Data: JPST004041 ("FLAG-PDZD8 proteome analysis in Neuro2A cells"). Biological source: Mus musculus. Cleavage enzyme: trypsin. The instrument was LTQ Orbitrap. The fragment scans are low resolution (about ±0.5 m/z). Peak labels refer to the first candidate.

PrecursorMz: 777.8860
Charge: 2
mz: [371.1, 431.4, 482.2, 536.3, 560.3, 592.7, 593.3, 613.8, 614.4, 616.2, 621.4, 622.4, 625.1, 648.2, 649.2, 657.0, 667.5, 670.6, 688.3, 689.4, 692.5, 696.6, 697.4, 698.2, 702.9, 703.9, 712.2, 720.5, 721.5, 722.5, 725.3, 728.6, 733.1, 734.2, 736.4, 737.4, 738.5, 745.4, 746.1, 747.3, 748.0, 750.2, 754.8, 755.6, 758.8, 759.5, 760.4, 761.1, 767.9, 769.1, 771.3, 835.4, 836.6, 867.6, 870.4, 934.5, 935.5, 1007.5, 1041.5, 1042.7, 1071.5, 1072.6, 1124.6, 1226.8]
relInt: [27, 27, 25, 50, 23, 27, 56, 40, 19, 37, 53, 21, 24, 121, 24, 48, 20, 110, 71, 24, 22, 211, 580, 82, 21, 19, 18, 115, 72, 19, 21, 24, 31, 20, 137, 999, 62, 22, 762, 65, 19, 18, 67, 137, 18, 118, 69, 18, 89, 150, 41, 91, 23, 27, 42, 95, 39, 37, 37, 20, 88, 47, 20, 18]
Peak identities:
m/z 371.1: b3
m/z 431.4: y3
m/z 536.3: y8^2
m/z 560.3: y4
m/z 621.4: b5
m/z 622.4: b5+i
m/z 657.0: y10^2
m/z 688.3: y5
m/z 689.4: y5+i
m/z 720.5: b6
m/z 769.1: parent-H2O^2
m/z 835.4: y6
m/z 836.6: y6+i
m/z 934.5: y7
m/z 935.5: y7+i
m/z 1071.5: y8
m/z 1072.6: y8+i
m/z 1124.6: b9
Putative peptide: LEQLHVM[Oxidation]QEQQR, high
Elemental formula: C64H107N21O22S; Intensity explained: 18%; Source protein: SCY1-like protein 2 (Scyl2, Q8CFE4); Protein positions: 610-621; Species: Mus musculus; Observed mass: 1553.757 Da; Order taken from the database: L1-E2, Q10-R12